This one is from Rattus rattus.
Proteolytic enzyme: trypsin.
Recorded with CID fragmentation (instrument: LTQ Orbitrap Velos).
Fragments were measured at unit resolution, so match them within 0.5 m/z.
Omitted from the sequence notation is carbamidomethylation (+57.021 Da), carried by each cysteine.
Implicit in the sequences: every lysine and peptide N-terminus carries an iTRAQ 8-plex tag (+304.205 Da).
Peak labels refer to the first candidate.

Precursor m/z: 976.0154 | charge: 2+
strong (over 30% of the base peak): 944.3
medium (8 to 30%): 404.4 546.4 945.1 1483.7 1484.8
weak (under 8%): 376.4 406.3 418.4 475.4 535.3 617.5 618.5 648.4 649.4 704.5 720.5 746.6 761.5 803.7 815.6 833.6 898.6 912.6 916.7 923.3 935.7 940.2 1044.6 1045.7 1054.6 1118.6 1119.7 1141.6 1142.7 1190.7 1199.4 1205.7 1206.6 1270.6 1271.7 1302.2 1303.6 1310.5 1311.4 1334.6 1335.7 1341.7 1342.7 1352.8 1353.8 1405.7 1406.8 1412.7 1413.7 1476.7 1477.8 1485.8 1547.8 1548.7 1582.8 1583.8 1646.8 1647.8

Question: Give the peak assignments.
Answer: y3 (406.3), y4 (535.3), y5 (648.4), y6 (761.5), y10 (1205.7), y11 (1334.6), y12 (1405.7), y13 (1476.7), y14 (1547.8), b1 (404.4), b2 (475.4), b3 (546.4), b4 (617.5), b5 (746.6), b6 (833.6), b9 (1190.7), b6-H2O (815.6), a1 (376.4), b4 isotope (618.5), y10 isotope (1206.6), y11 isotope (1335.7), y12 isotope (1406.8), y13 isotope (1477.8), y14 isotope (1548.7)

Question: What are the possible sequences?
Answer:
1) VAAAESM(ox)PLLLECAR - 0.99

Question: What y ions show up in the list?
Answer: y3, y4, y5, y6, y10, y11, y12, y13 and y14.